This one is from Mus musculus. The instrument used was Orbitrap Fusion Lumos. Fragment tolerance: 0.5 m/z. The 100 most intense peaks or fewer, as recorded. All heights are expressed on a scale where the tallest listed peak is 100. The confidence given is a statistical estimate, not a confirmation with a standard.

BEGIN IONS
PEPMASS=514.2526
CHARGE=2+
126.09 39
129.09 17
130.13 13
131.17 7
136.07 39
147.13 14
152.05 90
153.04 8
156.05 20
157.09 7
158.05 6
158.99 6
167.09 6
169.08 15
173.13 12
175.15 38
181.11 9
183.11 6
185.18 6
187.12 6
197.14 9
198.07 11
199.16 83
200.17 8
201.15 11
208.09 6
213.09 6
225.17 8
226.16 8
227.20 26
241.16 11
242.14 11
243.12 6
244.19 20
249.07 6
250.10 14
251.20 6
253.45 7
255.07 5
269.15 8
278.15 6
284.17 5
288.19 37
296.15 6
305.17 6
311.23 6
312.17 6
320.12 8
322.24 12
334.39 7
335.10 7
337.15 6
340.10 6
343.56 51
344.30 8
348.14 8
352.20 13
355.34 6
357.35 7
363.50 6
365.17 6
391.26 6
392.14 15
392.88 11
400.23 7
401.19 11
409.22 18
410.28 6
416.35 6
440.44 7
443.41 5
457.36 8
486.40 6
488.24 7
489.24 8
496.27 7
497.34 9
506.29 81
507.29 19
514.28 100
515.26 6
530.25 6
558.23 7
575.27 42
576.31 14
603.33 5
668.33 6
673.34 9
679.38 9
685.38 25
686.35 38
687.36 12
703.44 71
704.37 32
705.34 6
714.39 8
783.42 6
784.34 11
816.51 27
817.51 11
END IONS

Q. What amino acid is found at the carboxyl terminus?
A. Arginine (R)

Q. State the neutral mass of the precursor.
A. Using (m/z − 1.00728) × 2, the mass is 1026.491 Da.

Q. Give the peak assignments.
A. y1 at 175.15; a2 at 183.11; y2-NH3 at 305.17; y2 at 322.24; y5++ at 352.20; y3-H2O at 391.26; y3 at 409.22; y3 13C at 410.28; b4-H2O at 488.24; b4-NH3 at 489.24; b4 at 506.29; b4 13C at 507.29; y5-H2O at 685.38; y5 at 703.44; y5 13C at 704.37; y7-H3PO4 at 816.51

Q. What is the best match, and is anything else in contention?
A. LPNT(+79.97)LSFR - 85%; LPNTLS(+79.97)FR - 5%
The site of the modification is ambiguous.

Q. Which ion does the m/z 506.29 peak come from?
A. That peak, m/z 506.29, is b4: the first 4 residues (LPNT), charge 1+.

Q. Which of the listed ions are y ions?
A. y1, y2, y3 and y5.